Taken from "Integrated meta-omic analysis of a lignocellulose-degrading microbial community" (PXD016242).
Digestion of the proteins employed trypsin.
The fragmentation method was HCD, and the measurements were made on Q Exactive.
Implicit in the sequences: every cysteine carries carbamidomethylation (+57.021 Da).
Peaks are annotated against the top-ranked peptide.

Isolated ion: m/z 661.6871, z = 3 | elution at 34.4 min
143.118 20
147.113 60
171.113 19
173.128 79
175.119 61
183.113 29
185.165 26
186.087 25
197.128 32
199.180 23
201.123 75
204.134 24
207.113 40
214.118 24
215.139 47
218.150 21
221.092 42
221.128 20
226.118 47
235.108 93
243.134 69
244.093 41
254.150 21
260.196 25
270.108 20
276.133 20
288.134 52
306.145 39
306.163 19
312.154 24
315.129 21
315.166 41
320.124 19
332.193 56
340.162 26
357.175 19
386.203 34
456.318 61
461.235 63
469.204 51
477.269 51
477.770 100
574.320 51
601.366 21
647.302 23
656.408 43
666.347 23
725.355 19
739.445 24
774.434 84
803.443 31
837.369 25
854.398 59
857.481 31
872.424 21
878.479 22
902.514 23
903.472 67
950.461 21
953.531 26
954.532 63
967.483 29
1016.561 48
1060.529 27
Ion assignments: 147.113 y1 +K, 218.150 y2 +A, 332.193 y3 +N, 461.235 y4 +E, 574.320 y5 +I, 774.434 y7 +IS, 903.472 y8 +E, 1016.561 y9 +L, 201.123 b2 +VT, 386.203 b4 +AN, 725.355 b7 +PQN, 854.398 b8 +E, 967.483 b9 +L, 315.166 y3-NH3, 183.113 b2-H2O, 254.150 b3-H2O, 837.369 b8-NH3, 950.461 b9-NH3, 173.128 a2, 315.129 int. ENA, 340.162 int. NPQ, 357.175 int. NEL, 469.204 int. PQNE
Suggested sequence: VTANPQNELLEISIENAK [99%]
Elemental formula: C85H143N23O31; Theoretical neutral mass: 1982.0320 Da; Share of listed intensity explained: 41%; Backbone bonds with an ion: 12 of 17; Protein match: Transcription termination/antitermination protein NusA (nusA, A3DE47); Species: Acetivibrio thermocellus; Measured neutral mass: 1982.039 Da